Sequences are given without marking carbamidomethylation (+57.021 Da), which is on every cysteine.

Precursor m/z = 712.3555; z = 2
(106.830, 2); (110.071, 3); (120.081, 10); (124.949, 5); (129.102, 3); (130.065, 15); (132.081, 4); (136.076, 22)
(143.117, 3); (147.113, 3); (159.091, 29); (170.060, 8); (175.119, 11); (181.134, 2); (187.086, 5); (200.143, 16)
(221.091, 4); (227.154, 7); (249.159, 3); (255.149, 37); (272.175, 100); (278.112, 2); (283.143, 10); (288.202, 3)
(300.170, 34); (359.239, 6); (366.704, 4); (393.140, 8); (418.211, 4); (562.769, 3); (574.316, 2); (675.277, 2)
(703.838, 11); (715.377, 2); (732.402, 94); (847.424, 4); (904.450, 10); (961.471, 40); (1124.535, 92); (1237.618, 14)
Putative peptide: WLYGGDPFEALR - confident, 99%
Chemical formula: C68H94N16O18
Calculated mass: 1422.6932 Da
Bonds covered: 9 of 11
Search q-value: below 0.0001
Precursor neutral mass: 1422.696 Da
Stretches of unproven order: P7-E9
Fragment ions: 175.12: y1; 288.20: y2; 359.24: y3; 732.40: y6; 366.70: y6²⁺; 847.42: y7; 904.45: y8; 961.47: y9; 1124.54: y10; 562.77: y10²⁺; 1237.62: y11; 300.17: b2; 715.38: y6-NH3; 272.18: a2; 703.84: p-NH3²⁺; 221.09: internal-YG; 278.11: internal-YGG; 393.14: internal-YGGD; 120.08: Imm-F; 136.08: Imm-Y; 159.09: Imm-W

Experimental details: The sample derives from Marchantia polymorpha. Conditions of this sample: run type: fraction series; material: thallus with rhizoids; pooled conditions: Tak-1, Tak-2, Mpfer-1, Mpmri-1; extract: strong cation exchange fractionation; fraction: SCX fraction 8. Digested with trypsin. Spectra were recorded on Q Exactive Plus using HCD fragmentation.